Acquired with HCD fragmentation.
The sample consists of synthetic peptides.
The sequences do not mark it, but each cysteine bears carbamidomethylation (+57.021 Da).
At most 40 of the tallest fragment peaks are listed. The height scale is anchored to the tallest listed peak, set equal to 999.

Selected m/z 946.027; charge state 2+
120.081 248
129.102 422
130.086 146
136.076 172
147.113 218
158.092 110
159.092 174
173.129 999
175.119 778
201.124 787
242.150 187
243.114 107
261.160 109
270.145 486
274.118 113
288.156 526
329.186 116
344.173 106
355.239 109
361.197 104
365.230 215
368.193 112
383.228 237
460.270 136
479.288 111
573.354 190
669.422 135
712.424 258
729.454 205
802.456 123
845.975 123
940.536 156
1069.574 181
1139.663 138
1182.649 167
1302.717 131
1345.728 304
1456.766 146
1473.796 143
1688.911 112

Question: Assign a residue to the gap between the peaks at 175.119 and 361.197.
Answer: It works out to 186.078, which fits tryptophan (W) (residue mass 186.079).

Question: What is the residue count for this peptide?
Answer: Residues: 15.

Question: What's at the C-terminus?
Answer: Residue: arginine (R).

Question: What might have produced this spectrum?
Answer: SLSIQYLELDRLVWR
Match probability: 99%

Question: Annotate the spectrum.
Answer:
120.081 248 unassigned
129.102 422 unassigned
130.086 146 unassigned
136.076 172 imm(Y)
147.113 218 unassigned
158.092 110 y1-NH3
159.092 174 imm(W)
173.129 999 a2
175.119 778 y1
201.124 787 b2
242.150 187 internal-IQ
243.114 107 unassigned
261.160 109 unassigned
270.145 486 b3-H2O
274.118 113 unassigned
288.156 526 b3
329.186 116 internal-SIQ
344.173 106 y2-NH3
355.239 109 unassigned
361.197 104 y2
365.230 215 unassigned
368.193 112 unassigned
383.228 237 b4-H2O
460.270 136 y3
479.288 111 y7 2+
573.354 190 y4
669.422 135 unassigned
712.424 258 y5-NH3
729.454 205 y5
802.456 123 y12 2+
845.975 123 y13 2+
940.536 156 y7-NH3
1069.574 181 y8-NH3
1139.663 138 unassigned
1182.649 167 y9-NH3
1302.717 131 unassigned
1345.728 304 y10-NH3
1456.766 146 unassigned
1473.796 143 y11-NH3
1688.911 112 unassigned

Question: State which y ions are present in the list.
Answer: y1, y2, y3, y4, y5, y7, y12 and y13.

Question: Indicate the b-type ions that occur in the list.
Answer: b2 and b3.

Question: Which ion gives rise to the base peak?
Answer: The annotation at m/z 173.129 is a2, which stands for the first 2 residues (SL), charge 1+, minus CO.

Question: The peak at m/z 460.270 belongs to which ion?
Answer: Ion y3 is the peak at m/z 460.270: the last 3 residues (VWR), charge 1+.